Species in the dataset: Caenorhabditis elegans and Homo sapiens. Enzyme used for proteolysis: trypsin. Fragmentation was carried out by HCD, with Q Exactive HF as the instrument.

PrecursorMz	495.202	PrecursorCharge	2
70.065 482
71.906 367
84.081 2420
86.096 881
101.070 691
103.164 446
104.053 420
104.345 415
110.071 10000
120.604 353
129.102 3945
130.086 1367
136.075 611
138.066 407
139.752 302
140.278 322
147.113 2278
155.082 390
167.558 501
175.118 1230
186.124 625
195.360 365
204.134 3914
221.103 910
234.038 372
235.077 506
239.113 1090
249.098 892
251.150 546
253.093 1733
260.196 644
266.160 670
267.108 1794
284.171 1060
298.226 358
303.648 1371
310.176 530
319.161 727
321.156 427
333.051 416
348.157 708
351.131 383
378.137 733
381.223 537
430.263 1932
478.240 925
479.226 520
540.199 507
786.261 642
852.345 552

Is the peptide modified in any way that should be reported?
Nope.

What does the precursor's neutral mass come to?
988.389 Da, which is the difference m/z − 1.00728 multiplied by 2.

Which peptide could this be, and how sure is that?
HEESGMDGK - 0.99

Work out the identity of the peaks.
* 84.081 = imm. K-17
* 104.053 = imm. M
* 110.071 = imm. H
* 129.102 = y1-18
* 130.086 = y1-17
* 147.113 = y1
* 186.124 = y2-18
* 204.134 = y2
* 239.113 = a2
* 249.098 = b2-18
* 267.108 = b2
* 319.161 = y3
* 378.137 = b3-18
* 540.199 = b5
* 852.345 = y8

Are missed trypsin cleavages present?
Count: 0.

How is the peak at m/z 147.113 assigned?
m/z 147.113 is assigned as y1, that is, the last residue (K), charge 1+.

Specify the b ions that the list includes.
b2 and b5.

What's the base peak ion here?
Peak m/z 110.071 -> imm. H: the immonium ion of histidine.